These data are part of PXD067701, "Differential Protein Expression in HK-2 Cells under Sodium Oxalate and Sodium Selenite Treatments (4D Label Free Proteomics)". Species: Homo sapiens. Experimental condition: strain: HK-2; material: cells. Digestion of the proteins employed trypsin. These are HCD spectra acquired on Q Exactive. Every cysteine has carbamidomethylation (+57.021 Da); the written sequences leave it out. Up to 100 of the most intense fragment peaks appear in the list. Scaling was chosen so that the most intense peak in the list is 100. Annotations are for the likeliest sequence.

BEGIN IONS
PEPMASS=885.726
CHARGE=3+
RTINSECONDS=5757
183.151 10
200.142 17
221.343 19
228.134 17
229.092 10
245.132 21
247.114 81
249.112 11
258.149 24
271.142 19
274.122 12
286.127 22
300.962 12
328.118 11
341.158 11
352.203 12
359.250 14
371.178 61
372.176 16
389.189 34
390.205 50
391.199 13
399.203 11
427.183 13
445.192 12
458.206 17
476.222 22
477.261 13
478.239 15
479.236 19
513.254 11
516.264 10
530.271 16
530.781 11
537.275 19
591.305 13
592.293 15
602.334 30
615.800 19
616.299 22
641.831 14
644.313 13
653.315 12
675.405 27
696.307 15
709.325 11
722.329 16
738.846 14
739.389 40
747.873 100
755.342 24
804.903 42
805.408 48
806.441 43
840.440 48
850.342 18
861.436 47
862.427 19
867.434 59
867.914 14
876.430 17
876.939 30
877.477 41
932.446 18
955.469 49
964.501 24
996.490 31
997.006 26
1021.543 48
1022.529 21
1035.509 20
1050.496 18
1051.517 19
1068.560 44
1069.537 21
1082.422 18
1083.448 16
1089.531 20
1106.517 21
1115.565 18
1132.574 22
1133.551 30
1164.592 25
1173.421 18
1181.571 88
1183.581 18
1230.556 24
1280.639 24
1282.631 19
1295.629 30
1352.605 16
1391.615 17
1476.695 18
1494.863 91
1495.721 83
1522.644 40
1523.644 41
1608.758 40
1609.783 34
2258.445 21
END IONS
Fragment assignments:
y6 675.405
y7 +M 806.441
y8 +A 877.477
y9 +S 964.501
y10 +G 1021.543
y11 +C 1181.571
y12 +V 1280.639
b2 +NN 229.092
b9 1173.421
Matches:
1) NNFDTEEYCMAVCGSAMSQSLLK [fairly high, 90%]
Monoisotopic mass: 2654.1121 Da
Share of listed intensity explained: 12%
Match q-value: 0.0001
Observed mass: 2654.156 Da